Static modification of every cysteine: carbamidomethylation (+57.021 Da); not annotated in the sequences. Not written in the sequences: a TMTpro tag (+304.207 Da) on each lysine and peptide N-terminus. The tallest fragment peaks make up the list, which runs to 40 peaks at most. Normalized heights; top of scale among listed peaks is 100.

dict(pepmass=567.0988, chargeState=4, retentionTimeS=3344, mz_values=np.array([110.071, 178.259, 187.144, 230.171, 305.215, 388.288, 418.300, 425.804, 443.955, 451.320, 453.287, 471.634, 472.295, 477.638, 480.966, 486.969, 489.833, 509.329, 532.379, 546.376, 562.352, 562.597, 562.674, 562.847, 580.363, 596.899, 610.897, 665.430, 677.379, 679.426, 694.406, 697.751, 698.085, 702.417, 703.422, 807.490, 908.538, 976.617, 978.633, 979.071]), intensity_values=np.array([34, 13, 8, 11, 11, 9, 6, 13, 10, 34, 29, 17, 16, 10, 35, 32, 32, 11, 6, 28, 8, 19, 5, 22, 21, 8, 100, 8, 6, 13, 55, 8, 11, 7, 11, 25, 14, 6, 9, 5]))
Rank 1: LKQIEHTLNEK [near certain]
Mods: only the fixed ones; Calculated mass: 2264.3674 Da; Error: -0.6 ppm
Annotation: 110.071 imm H, 305.215 intact tag, 418.300 b1, 425.804 b2++, 451.320 y1, 453.287 b6+++, 486.969 b7+++, 489.833 b3++, 546.376 b4++, 562.352 y2-H2O, 562.597 p-H2O++++, 562.674 b9+++, 562.847 p-NH3++++, 580.363 y2, 610.897 b5++, 677.379 y3-NH3, 679.426 b6++, 694.406 y3, 807.490 y4, 908.538 y5

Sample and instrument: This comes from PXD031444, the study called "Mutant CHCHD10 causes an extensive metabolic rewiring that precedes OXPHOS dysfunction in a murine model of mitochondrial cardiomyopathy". The sample was obtained from Mus musculus. Experimental condition: material: heart. The protease used was trypsin. Fragment spectra were generated by HCD and measured on Orbitrap Fusion Lumos.